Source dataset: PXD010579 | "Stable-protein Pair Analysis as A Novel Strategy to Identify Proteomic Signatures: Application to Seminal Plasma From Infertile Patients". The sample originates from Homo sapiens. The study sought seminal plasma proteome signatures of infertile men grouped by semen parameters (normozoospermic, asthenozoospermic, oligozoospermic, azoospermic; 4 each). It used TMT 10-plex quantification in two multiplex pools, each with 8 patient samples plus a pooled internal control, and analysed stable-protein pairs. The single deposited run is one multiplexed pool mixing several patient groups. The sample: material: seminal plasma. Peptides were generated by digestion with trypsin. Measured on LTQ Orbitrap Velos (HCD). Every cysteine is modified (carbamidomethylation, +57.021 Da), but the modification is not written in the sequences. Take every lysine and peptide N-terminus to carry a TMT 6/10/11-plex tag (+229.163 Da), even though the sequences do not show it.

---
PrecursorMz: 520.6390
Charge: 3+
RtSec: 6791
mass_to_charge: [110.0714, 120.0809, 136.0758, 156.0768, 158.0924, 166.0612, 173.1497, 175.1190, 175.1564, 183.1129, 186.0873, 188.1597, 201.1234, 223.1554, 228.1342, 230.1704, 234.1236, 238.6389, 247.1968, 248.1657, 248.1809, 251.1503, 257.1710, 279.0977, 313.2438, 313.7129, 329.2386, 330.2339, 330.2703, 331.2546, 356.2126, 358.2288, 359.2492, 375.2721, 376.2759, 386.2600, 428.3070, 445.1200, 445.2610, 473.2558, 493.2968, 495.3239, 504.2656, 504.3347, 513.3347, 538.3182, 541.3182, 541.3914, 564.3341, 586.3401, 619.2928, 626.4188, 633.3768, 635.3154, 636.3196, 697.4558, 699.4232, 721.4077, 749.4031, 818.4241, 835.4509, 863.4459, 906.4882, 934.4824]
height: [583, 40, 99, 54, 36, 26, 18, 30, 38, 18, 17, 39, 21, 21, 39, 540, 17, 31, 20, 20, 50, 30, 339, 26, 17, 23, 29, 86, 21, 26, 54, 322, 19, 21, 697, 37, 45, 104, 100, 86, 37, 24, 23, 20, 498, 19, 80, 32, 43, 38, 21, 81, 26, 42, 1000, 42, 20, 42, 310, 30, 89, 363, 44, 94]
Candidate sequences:
1) QYDLNALHK (very high, 99%)
Intensity explained: 81%
Backbone bonds with an ion: 7 of 8
Termini: one end was not made by the enzyme
Peak labels:
  376.2759 y(1)
  513.3347 y(2)
  257.1710 y(2) 2+
  626.4188 y(3)
  313.7129 y(3) 2+
  697.4558 y(4)
  358.2288 b(1)
  636.3196 b(3)
  749.4031 b(4)
  863.4459 b(5)
  934.4824 b(6)
  359.2492 y(1)-NH3
  495.3239 y(2)-H2O
  504.2656 b(2)-NH3
  619.2928 b(3)-NH3
  330.2339 a(1)
  493.2968 a(2)
  721.4077 a(4)
  835.4509 a(5)
  906.4882 a(6)
  158.0924 internal-NA-CO
  186.0873 internal-NA
  223.1554 internal-LH-CO
  228.1342 internal-LN
  251.1503 internal-LH
  279.0977 internal-YD
  110.0714 immonium H
  136.0758 immonium Y
  230.1704 tag ion